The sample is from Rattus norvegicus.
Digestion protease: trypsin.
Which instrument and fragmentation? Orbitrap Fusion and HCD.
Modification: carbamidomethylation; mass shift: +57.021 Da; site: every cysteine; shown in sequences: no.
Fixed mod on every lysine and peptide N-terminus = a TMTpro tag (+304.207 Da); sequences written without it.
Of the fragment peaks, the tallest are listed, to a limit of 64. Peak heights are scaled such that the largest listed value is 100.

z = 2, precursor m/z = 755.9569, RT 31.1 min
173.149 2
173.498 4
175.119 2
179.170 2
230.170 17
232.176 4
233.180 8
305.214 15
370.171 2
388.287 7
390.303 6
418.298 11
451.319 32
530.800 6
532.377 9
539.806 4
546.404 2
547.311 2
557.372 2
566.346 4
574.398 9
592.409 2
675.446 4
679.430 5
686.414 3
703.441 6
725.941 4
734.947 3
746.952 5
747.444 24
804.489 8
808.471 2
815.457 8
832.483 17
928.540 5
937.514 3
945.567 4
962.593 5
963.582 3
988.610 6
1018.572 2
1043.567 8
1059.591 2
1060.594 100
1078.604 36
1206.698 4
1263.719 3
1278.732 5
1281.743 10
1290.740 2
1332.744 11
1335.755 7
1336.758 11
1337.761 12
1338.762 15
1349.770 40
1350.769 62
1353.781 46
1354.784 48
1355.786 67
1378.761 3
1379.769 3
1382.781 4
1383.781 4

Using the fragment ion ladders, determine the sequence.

Precursor neutral mass is 1509.899 Da (m/z 755.9569, charge state 2+).

Start at 19.018 (water plus a proton) and follow the y series from the C-terminus:
y1 451.319: +432.301 = K(+304.21)
y2 566.346: +115.027 = D
y3 679.430: +113.084 = L/I
y4 808.471: +129.041 = E
y5 937.514: +129.043 = E
Last y -> MH+ (whole peptide): 573.39 = a gap that could be L/I + R, after taking off the terminal +304.21

Here is the b series, read from the N-terminus and starting from a proton (1.007):
b1 418.298: +417.291 = L/I with the terminal +304.21
b2 574.398: +156.100 = R
b3 703.441: +129.043 = E
b4 832.483: +129.042 = E
b5 945.567: +113.084 = L/I
b6 1060.594: +115.027 = D
Gap between the last b ion and the whole peptide (MH+, less water): 432.30 = K(+304.21)

The assignment is IREEIDK, and calculation gives its mass as 1509.901 Da. Telling L from I takes more than these masses.

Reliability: confident
Fragment matches: 451.319 [y1] | 566.346 [y2] | 679.430 [y3] | 808.471 [y4] | 937.514 [y5] | 547.311 [y6++] | 418.298 [b1] | 574.398 [b2] | 703.441 [b3] | 832.483 [b4] | 945.567 [b5] | 1060.594 [b6] | 530.800 [b6++] | 557.372 [b2-NH3] | 686.414 [b3-NH3] | 815.457 [b4-NH3] | 928.540 [b5-NH3] | 1043.567 [b6-NH3] | 390.303 [a1] | 546.404 [a2] | 675.446 [a3] | 804.489 [a4] | 746.952 [parent-H2O++] | 747.444 [parent-NH3++] | 305.214 [whole tag]